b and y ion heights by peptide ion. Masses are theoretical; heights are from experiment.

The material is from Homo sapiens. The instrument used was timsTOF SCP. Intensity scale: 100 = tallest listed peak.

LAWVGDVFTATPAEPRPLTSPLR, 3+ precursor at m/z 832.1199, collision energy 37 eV
  371.208 -> 45.1 b3
  470.276 -> 49.7 b4
  518.817 -> 83.6 y9^2
  527.298 -> 54.9 b5
  642.325 -> 61.4 b6
  741.393 -> 55.6 b7
  753.425 -> 55.6 y14^2
  783.472 -> 43.1 y7
  803.949 -> 92.1 y15^2
  877.483 -> 58.8 y16^2
  888.461 -> 27.4 b8
  927.018 -> 62.1 y17^2
  984.531 -> 100.0 y18^2
  989.509 -> 6.5 b9
  1013.042 -> 35.3 y19^2

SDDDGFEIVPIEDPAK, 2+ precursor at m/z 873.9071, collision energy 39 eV
  315.203 -> 20.1 y3
  430.230 -> 34.8 y4
  433.120 -> 20.6 b4
  490.142 -> 22.4 b5
  559.272 -> 18.2 y5
  637.210 -> 17.0 b6
  672.356 -> 13.3 y6
  766.253 -> 34.7 b7
  769.409 -> 100.0 y7
  868.477 -> 26.1 y8
  879.337 -> 13.3 b8
  978.405 -> 13.1 b9
  981.562 -> 23.9 y9
  1110.604 -> 8.9 y10
  1188.542 -> 6.4 b11
  1314.694 -> 9.7 y12
  1600.701 -> 1.7 b15

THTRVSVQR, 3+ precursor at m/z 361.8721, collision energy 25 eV
  303.178 -> 30.5 y2
  340.162 -> 11.3 b3
  372.727 -> 38.6 y6^2
  402.246 -> 42.7 y3
  423.251 -> 100.0 y7^2
  489.278 -> 85.0 y4
  491.781 -> 43.7 y8^2
  496.263 -> 20.1 b4
  588.346 -> 82.6 y5
  595.331 -> 26.0 b5
  682.363 -> 14.2 b6
  744.448 -> 17.2 y6
  781.432 -> 17.9 b7
  845.495 -> 11.8 y7

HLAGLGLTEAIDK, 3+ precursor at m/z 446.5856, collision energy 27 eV
  251.150 -> 44.7 b2
  262.140 -> 37.5 y2
  275.161 -> 58.1 b6^2
  322.187 -> 27.7 b3
  338.679 -> 52.2 y6^2
  375.224 -> 41.5 y3
  379.209 -> 44.7 b4
  446.261 -> 42.4 y4
  492.293 -> 35.7 b5
  544.303 -> 29.0 y11^2
  549.314 -> 100.0 b6
  575.304 -> 46.4 y5
  596.322 -> 58.5 b12^2
  662.398 -> 58.9 b7
  676.351 -> 58.1 y6
  763.446 -> 29.9 b8
  789.435 -> 42.0 y7
  963.526 -> 26.8 b10

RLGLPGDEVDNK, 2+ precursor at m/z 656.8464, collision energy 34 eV
  261.156 -> 100.0 y2
  327.214 -> 52.9 b3
  376.183 -> 66.7 y3
  440.298 -> 67.3 b4
  475.251 -> 45.1 y4
  594.372 -> 58.8 b6
  604.294 -> 45.1 y5
  709.399 -> 28.8 b7
  838.442 -> 20.9 b8
  873.395 -> 54.2 y8
  937.510 -> 67.3 b9
  1052.537 -> 50.3 b10
  1166.580 -> 26.1 b11

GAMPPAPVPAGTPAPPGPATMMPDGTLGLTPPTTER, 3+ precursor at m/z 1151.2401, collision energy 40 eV
  304.162 -> 26.6 y2
  405.209 -> 17.0 y3
  525.249 -> 30.1 b6
  542.803 -> 24.4 y10^2
  603.310 -> 31.2 y5
  622.302 -> 27.4 b7
  700.362 -> 100.0 y6
  721.370 -> 36.7 b8
  727.878 -> 27.4 y14^2
  793.398 -> 11.8 y15^2
  801.410 -> 38.1 y7
  818.423 -> 21.6 b9
  858.918 -> 23.0 y16^2
  889.460 -> 15.1 b10
  914.494 -> 12.1 y8
  946.482 -> 12.6 b11
  971.516 -> 9.9 y9
  993.487 -> 33.2 y19^2
  1047.529 -> 19.5 b12
  1070.524 -> 23.6 y21^2
  1084.600 -> 25.8 y10
  1119.051 -> 12.1 y22^2
  1185.647 -> 22.2 y11
  1215.619 -> 27.7 b14
  1242.669 -> 6.6 y12
  1253.620 -> 19.7 y25^2
  1282.130 -> 21.1 y26^2
  1312.672 -> 33.4 b15
  1357.696 -> 15.3 y13
  1366.175 -> 21.4 y28^2
  1454.749 -> 19.7 y14